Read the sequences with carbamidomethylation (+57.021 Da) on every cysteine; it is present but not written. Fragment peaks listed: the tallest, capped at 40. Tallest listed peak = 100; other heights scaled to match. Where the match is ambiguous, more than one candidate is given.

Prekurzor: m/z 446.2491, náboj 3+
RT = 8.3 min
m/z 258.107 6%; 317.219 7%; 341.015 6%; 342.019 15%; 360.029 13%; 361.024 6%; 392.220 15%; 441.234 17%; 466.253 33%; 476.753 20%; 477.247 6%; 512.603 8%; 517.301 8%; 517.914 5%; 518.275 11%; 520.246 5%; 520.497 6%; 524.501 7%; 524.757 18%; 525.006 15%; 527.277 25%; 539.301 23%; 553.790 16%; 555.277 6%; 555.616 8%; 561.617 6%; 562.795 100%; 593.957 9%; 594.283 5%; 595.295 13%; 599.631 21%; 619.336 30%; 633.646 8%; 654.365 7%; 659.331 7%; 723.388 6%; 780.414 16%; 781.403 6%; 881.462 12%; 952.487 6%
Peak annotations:
* 441.234 = y8++
* 466.253 = y4
* 476.753 = y9++
* 518.275 = y10-H2O++
* 527.277 = y10++
* 553.790 = y11-H2O++
* 562.795 = y11++
* 595.295 = y5
* 619.336 = y12++
* 723.388 = y6
* 780.414 = y7
* 881.462 = y8
Interpretation: VLATATGKEPGHR, probability 99%
Modified residues: none | Chemical formula: C57H97N19O18 | Calculated monoisotopic mass: 1335.7259 Da | Mass error: -0.3 ppm | Intensity explained: 54% | From protein: Beta-ketoacyl synthase N-terminal domain-containing protein (MXAN_2097, Q1DAJ8) | Residues: 221-233 | Species: Myxococcus xanthus | Precursor neutral mass: 1335.725 Da | Order not fixed by the main ion series: P10-R13

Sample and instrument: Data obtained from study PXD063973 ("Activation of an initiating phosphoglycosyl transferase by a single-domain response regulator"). The sample is from Myxococcus xanthus DK 1622. The sample: strain: DK1622 background; material: cells. Digestion protease: trypsin. For these measurements the instrument was Orbitrap Exploris 480 and fragmentation was done by HCD.